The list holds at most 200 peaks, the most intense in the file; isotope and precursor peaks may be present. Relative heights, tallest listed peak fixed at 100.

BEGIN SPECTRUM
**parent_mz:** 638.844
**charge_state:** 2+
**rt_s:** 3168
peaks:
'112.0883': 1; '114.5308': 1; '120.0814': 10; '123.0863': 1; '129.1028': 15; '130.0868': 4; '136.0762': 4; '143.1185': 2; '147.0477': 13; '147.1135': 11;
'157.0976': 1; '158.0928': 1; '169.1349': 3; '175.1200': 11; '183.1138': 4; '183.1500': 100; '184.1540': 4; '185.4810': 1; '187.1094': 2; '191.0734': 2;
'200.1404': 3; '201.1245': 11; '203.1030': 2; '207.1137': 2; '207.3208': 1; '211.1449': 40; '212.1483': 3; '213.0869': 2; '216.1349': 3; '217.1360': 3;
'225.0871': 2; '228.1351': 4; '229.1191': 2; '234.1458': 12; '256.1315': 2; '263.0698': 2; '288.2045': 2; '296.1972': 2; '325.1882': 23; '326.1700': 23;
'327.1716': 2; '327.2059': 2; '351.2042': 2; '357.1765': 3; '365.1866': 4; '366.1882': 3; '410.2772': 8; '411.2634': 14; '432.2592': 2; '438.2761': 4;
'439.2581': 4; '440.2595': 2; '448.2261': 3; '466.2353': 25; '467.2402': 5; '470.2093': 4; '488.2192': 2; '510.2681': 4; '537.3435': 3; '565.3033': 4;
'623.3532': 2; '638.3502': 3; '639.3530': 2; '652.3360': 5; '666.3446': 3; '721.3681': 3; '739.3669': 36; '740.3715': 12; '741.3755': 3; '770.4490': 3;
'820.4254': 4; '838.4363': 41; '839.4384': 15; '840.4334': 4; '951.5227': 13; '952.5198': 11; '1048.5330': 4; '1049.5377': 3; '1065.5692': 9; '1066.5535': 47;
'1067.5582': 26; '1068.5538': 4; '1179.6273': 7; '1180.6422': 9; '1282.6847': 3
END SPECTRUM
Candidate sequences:
1) PLN(+0.98)LVSSVTMSK [99%]
Calculated mass: 1275.6744 Da | Explained intensity: 74% | Bond coverage: 11 of 11 | Taxon: Homo sapiens | Neutral mass: 1275.673 Da
Interpreted peaks: y(1) at 147.11, y(2) at 234.15, y(3) at 365.19, y(4) at 466.24, y(5) at 565.30, y(6) at 652.34, y(7) at 739.37, y(8) at 838.44, y(9) at 951.52, y(10) at 1066.55, y(11) at 1179.63, b(2) at 211.14, b(3) at 326.17, b(4) at 439.26, y(1)-H2O at 129.10, y(1)-NH3 at 130.09, y(2)-H2O at 216.13, y(4)-H2O at 448.23, y(8)-H2O at 820.43, y(10)-H2O at 1048.53, a(2) at 183.15, a(4) at 411.26, VT-H2O internal at 183.11, VS internal at 187.11, VT internal at 201.12, LN(+0.98) internal at 229.12, a(2) 13C at 184.15, b(2) 13C at 212.15, b(3) 13C at 327.17, b(4) 13C at 440.26, y(4) 13C at 467.24, y(7) 13C at 740.37, y(7) 13C2 at 741.38, y(8) 13C at 839.44, y(9) 13C at 952.52, y(10)-H2O 13C at 1049.54, y(10) 13C at 1067.56, y(10) 13C2 at 1068.55

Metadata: Source species: Homo sapiens. Digestion was done with trypsin. These are HCD spectra.